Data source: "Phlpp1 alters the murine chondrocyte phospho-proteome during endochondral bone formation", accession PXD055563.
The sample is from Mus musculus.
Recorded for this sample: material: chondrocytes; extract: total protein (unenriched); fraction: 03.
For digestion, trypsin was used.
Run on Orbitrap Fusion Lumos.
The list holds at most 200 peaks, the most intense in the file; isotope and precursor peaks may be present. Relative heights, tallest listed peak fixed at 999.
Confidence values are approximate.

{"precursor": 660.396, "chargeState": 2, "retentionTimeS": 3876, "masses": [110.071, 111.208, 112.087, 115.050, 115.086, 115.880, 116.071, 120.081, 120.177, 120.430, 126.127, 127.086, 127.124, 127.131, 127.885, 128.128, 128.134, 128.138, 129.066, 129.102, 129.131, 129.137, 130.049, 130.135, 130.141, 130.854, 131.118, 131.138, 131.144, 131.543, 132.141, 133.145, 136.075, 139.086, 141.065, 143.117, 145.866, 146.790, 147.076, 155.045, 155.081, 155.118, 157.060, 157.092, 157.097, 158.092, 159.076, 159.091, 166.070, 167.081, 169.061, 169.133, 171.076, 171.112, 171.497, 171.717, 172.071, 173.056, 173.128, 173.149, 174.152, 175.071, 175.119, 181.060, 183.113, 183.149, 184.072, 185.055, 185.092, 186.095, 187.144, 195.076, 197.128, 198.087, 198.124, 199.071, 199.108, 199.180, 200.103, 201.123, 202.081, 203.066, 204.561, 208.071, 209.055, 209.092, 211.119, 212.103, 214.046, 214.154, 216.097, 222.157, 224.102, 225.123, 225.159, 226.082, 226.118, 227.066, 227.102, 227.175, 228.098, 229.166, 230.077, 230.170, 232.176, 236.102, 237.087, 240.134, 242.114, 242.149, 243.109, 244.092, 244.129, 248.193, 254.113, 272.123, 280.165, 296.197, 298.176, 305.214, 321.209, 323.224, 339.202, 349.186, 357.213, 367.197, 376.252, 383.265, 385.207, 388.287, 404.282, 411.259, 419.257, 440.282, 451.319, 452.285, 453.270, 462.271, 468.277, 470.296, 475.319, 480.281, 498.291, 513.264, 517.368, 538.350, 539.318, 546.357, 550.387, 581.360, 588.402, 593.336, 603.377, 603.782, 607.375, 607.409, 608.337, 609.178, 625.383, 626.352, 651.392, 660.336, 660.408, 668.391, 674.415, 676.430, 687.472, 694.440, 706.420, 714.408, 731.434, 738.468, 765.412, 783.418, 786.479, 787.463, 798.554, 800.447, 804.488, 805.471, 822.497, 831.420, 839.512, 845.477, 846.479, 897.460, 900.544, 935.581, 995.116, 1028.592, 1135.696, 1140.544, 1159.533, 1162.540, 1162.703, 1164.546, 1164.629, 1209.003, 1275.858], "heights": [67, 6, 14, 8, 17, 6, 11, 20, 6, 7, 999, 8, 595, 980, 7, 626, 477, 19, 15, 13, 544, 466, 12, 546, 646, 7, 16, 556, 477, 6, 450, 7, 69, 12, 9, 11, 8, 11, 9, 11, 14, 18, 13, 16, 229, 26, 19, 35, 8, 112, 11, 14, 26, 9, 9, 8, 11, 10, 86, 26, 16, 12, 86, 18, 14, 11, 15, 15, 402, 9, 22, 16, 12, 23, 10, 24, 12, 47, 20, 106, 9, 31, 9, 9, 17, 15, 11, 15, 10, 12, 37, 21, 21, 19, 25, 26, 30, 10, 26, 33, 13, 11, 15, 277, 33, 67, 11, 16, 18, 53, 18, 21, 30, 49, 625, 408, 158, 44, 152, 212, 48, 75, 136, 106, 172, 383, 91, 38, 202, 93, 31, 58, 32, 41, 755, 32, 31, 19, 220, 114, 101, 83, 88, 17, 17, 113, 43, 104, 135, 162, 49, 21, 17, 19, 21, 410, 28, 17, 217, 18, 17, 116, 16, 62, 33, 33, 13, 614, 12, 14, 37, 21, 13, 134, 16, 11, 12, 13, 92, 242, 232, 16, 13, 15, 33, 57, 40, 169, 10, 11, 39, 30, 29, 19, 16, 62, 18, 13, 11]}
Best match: SPSLLQSGVK[TMTpro]
Conf.: 99%
Alternative assignments: -
Modifications: a TMTpro tag on K10; Chemical formula: C52[13C]7H103N13[15N]2O18; Cleavages seen: 8 of 9; Protein match: Myb-binding protein 1A (Mybbp1a, Q7TPV4); Position in protein: 1323-1332; Species: Mus musculus; Order not fixed by the main ion series: S1-P2
Peaks accounted for: 451.319: y(1); 550.387: y(2); 607.409: y(3); 694.440: y(4); 822.497: y(5); 935.581: y(6); 1135.696: y(8); 185.092: b(2); 272.123: b(3); 385.207: b(4); 498.291: b(5); 626.352: b(6); 676.430: y(4)-H2O; 804.488: y(5)-H2O; 805.471: y(5)-NH3; 167.081: b(2)-H2O; 254.113: b(3)-H2O; 367.197: b(4)-H2O; 480.281: b(5)-H2O; 608.337: b(6)-H2O; 157.097: a(2); 244.129: a(3); 357.213: a(4); 470.296: a(5); 651.392: precursor-H2O^2+; 173.128: int SL-CO; 183.113: int SL-H2O; 198.087: int QS-H2O; 199.180: int LL-CO; 201.123: int SL; 214.154: int LQ-CO; 216.097: int QS; 227.175: int LL; 242.149: int LQ; 280.165: int PSL-H2O; 298.176: int PSL; 411.259: int PSLL; 539.318: int PSLLQ; 305.214: cleaved tag; 126.127: tag reporter; 127.124: tag reporter; 127.131: tag reporter; 128.128: tag reporter; 128.134: tag reporter; 128.138: tag reporter; 129.131: tag reporter; 129.137: tag reporter; 130.135: tag reporter; 130.141: tag reporter; 131.138: tag reporter; 131.144: tag reporter; 132.141: tag reporter; 133.145: tag reporter; 186.095: b(2) isotope